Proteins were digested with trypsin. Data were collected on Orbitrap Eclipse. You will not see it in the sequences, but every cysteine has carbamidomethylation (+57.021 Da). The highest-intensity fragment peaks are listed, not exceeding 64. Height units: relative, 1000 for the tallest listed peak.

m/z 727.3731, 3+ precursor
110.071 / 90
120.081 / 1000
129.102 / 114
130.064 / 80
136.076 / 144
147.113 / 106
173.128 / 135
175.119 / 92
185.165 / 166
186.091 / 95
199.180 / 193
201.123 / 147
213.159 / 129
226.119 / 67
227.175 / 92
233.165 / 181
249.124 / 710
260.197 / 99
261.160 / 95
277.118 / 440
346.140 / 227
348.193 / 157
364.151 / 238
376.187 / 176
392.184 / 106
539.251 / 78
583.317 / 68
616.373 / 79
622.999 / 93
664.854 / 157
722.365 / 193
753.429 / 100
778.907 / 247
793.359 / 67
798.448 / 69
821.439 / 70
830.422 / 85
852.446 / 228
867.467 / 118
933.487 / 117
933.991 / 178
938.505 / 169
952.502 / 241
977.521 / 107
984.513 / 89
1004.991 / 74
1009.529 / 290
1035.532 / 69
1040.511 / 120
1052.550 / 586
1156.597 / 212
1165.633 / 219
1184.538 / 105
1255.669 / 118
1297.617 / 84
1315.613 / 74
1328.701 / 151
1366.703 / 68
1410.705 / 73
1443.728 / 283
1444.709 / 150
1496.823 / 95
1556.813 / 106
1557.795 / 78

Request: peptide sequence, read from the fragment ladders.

Precursor: m/z 727.3731; charge: 3+; neutral mass: 2179.097 Da.

Reading from the C-terminal end, the y series starts at water plus a proton (19.018):
y1 147.113: +128.095 = K
y2 260.197: +113.084 = L/I
y ion 616.373: +356.176 = an unresolved gap
y ion 753.429: +137.056 = H
y ion 867.467: +114.038 = N
y ion 938.505: +71.038 = A
y ion 1052.550: +114.045 = N
y ion 1165.633: +113.083 = L/I
y ion 1328.701: +163.068 = Y
y ion 1443.728: +115.027 = D
y ion 1556.813: +113.085 = L/I
From the last y ion to the intact peptide (MH+): 623.29 = an unresolved gap

Start at 1.007 (a proton) and follow the b series from the N-terminus:
b2 277.118: +276.111 = maybe E + F; order not shown
b3 364.151: +87.033 = S

Across the two ladders, b 364.151 to the complement of y 1556.813: 260.15 = maybe F + L/I; order not shown

What the steps support is [gap 276.111]S[gap 260.15]LDYLNANH[gap 356.176]LK; they leave the rest open. Any L could be I.

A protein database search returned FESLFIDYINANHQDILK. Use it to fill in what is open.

276.111 Da is FE, whose residues add up to 276.111.
260.15 Da is LF, whose residues add up to 260.152.
356.176 Da is QDI, whose residues add up to 356.170.
Total: 2179.095 Da calculated, 2179.097 Da from the precursor.

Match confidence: very high
Marked peaks:
mz,ion
147.113,y1
260.197,y2
616.373,y5
753.429,y6
867.467,y7
938.505,y8
1052.550,y9
1165.633,y10
583.317,y10(2+)
1328.701,y11
664.854,y11(2+)
1443.728,y12
722.365,y12(2+)
1556.813,y13
778.907,y13(2+)
852.446,y14(2+)
952.502,y16(2+)
277.118,b2
364.151,b3
129.102,y1-18
1035.532,y9-17
346.140,b3-18
249.124,a2
173.128,internal-SL-28
199.180,internal-IL-28
201.123,internal-SL
227.175,internal-IL
233.165,internal-LF-28
261.160,internal-LF
348.193,internal-SLF
376.187,internal-FID
392.184,internal-IDY
539.251,internal-FIDY
110.071,Imm-H
120.081,Imm-F
136.076,Imm-Y